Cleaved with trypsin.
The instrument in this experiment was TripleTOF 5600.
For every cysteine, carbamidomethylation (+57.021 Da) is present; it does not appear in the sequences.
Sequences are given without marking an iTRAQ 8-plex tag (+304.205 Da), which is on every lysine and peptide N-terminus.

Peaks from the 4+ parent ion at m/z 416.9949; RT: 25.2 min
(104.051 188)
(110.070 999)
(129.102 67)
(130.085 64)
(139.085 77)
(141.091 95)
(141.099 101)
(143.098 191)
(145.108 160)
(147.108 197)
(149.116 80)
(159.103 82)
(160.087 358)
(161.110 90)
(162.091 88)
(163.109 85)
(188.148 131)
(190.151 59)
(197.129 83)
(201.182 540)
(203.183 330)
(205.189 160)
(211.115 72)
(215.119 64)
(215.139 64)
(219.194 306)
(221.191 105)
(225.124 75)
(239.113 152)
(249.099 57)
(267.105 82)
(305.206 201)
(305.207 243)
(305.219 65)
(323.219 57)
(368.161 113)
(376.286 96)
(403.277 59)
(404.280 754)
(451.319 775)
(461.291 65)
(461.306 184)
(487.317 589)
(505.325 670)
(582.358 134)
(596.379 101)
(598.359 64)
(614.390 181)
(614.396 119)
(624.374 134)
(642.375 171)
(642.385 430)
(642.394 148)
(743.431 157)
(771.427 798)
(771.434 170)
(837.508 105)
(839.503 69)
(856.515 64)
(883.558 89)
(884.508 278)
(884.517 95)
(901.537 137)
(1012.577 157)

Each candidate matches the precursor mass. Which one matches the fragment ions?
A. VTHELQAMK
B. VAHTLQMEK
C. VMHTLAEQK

VTHELQAMK, option A. Number of matched b and y ions: 8 for A, 2 for B and 2 for C.

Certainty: 99%
Assigned peaks:
Imm-H: 110.07
b4: 771.43
y1: 451.32
b1: 404.28
b2: 505.33
b2-H2O: 487.32
b3: 642.39
Imm-M: 104.05
a3: 614.39
a4: 743.43
b6: 1012.58
int(TH): 239.11
b3-H2O: 624.37
y2: 582.36
a1: 376.29
b5: 884.52
a5: 856.52